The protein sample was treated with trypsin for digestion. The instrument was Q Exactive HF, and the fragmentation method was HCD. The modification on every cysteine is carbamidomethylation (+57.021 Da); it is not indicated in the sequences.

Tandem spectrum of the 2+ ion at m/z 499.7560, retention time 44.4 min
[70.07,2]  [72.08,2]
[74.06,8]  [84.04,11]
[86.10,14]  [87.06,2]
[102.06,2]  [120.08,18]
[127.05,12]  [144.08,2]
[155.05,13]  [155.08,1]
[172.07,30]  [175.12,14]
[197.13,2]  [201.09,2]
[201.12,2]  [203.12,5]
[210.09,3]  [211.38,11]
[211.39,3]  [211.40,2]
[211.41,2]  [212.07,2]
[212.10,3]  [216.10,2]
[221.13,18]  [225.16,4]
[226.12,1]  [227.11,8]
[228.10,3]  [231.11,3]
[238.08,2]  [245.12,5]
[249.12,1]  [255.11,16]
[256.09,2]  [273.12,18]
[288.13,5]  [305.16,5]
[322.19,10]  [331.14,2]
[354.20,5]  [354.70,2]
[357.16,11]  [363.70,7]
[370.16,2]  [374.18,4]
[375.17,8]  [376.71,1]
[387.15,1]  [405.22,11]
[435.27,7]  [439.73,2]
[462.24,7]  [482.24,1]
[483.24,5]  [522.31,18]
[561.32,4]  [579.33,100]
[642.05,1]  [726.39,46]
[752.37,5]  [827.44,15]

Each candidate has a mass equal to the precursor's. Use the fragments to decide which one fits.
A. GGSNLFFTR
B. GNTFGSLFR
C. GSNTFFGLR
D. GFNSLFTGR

B, i.e. GNTFGSLFR. Count the b and y ions that match: 1 for A, 10 for B, 1 for C and 1 for D.

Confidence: 99%
Peak annotations: 74.06 [immonium T], 86.10 [immonium L/I], 87.06 [immonium N], 120.08 [immonium F], 144.08 [a2+], 155.05 [b2-NH3+], 172.07 [b2+], 175.12 [y1+], 201.12 [int SL], 216.10 [int NT], 221.13 [int TF-CO], 231.11 [int TF-H2O], 245.12 [a3+], 249.12 [int TF], 255.11 [b3-H2O+], 256.09 [b3-NH3+], 273.12 [b3+], 305.16 [y2-NH3+], 322.19 [y2+], 354.70 [y6-H2O++], 363.70 [y6++], 405.22 [y7-H2O++], 435.27 [y3+], 462.24 [y8-H2O++], 522.31 [y4+], 561.32 [y5-H2O+], 579.33 [y5+], 726.39 [y6+], 827.44 [y7+]